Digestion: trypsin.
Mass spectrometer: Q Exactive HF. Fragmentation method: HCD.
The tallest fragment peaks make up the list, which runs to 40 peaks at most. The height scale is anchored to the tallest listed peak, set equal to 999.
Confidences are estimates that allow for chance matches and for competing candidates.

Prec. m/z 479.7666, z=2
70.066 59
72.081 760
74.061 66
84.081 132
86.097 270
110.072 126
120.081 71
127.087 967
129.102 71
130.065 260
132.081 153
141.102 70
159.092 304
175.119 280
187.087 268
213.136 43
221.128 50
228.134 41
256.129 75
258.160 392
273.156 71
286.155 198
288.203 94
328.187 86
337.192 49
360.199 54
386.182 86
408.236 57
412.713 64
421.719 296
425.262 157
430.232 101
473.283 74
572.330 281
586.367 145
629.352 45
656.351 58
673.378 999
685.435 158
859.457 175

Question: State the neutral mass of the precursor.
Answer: 957.519 Da, calculated as (m/z − 1.00728) × 2.

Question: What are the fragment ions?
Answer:
| m/z | ion |
|---|---|
| 175.119 | y1 |
| 288.203 | y2 |
| 425.262 | y3 |
| 572.330 | y4 |
| 673.378 | y5 |
| 337.192 | y5(2+) |
| 859.457 | y6 |
| 430.232 | y6(2+) |
| 286.155 | b2 |
| 408.236 | y3-NH3 |
| 656.351 | y5-NH3 |
| 328.187 | y5-H2O(2+) |
| 421.719 | y6-NH3(2+) |
| 258.160 | a2 |
| 386.182 | int TFH |
| 72.081 | imm V |
| 74.061 | imm T |
| 86.097 | imm L/I |
| 110.072 | imm H |
| 120.081 | imm F |
| 159.092 | imm W |

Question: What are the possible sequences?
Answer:
* VWTFHLR (0.99)